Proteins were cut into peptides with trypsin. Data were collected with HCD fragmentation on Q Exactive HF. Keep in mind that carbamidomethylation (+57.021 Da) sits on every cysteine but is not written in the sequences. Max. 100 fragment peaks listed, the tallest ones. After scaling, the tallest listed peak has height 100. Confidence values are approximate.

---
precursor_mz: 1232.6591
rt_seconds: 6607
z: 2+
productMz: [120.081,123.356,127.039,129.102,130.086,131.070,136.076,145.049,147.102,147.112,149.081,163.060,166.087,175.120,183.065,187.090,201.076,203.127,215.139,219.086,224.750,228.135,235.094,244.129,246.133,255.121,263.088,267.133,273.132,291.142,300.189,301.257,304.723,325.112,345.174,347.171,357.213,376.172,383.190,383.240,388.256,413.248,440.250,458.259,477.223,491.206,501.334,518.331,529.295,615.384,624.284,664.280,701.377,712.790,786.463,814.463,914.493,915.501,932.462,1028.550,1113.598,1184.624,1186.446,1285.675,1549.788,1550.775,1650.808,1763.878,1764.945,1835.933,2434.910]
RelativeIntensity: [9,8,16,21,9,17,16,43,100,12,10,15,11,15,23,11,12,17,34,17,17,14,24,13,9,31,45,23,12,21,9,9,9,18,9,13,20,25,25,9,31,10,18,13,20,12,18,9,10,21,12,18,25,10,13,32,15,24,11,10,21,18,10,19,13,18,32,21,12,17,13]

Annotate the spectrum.
147.11 -> y1 +K, 388.26 -> y4 +GAL, 501.33 -> y5 +L, 615.38 -> y6 +N, 914.49 -> y9 +NNA, 1113.60 -> y11 +AQ, 1184.62 -> y12 +A, 1285.68 -> y13 +T, 1549.79 -> y15 +TY, 1650.81 -> y16 +T, 244.13 -> b2 +KD, 357.21 -> b3 +L, 458.26 -> b4 +T, 529.30 -> b5 +A, 701.38 -> b7 +TA, 814.46 -> b8 +L, 915.50 -> b9 +T, 1550.78 -> b15, 129.10 -> y1-H2O, 130.09 -> y1-NH3, 440.25 -> b4-H2O, 786.46 -> a8, 345.17 -> int(TATA), 136.08 -> immonium Y

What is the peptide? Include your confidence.
1. KDLTATALTTYTAAQNNANLGALK: 0.99

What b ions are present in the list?
b2, b3, b4, b5, b7, b8, b9 and b15.

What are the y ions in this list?
y1, y4, y5, y6, y9, y11, y12, y13, y15 and y16.

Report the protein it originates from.
Uncharacterized protein (CHLRE_06g298500v5, A0A2K3DQR9), residues 481 to 504.

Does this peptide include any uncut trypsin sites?
The enzyme failed to cut after K1, giving a count of 1.